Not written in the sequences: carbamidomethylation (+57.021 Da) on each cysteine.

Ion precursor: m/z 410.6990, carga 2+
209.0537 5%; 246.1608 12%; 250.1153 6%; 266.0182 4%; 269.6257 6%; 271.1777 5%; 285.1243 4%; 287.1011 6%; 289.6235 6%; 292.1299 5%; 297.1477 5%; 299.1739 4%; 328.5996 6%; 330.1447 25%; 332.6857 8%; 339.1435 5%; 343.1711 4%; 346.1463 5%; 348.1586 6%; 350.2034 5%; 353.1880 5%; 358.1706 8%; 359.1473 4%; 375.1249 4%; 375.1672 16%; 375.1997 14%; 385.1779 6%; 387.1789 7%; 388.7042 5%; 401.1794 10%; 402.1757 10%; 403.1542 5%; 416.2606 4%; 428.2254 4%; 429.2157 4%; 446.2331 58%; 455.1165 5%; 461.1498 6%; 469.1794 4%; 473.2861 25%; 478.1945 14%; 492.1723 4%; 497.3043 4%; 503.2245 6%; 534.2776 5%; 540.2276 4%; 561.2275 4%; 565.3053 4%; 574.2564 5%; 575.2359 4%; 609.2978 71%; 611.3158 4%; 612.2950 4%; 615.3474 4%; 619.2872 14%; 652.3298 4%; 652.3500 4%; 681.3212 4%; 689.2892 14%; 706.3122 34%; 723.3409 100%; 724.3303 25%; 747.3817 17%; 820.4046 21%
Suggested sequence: PNYAEAR
Reliability: 99%
Modifications: none
Formula: C35H53N11O12
Theoretical neutral mass: 819.3875 Da
Mass error: -5.0 ppm
Intensity explained: 48%
Bonds covered: 5 of 6
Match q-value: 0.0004
Taxon: Caulobacter vibrioides
Neutral mass: 819.383 Da
Stretches of unproven order: A6-R7
Explained peaks:
y6: 723.3409
y5: 609.2978
y4: 446.2331
y6-NH3: 706.3122
b3: 375.1672
y3: 375.1997
NYAE internal: 478.1945
y2: 246.1608
y3-NH3: 358.1706
y4-H2O: 428.2254
b5: 575.2359
y4-NH3: 429.2157

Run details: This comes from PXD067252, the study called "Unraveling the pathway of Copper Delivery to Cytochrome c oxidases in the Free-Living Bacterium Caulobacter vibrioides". Sampled organism(s): Caulobacter vibrioides NA1000. Recorded for this sample: strain: NA1000; material: whole cells. The proteins had been digested by trypsin. Instrument used: timsTOF Pro.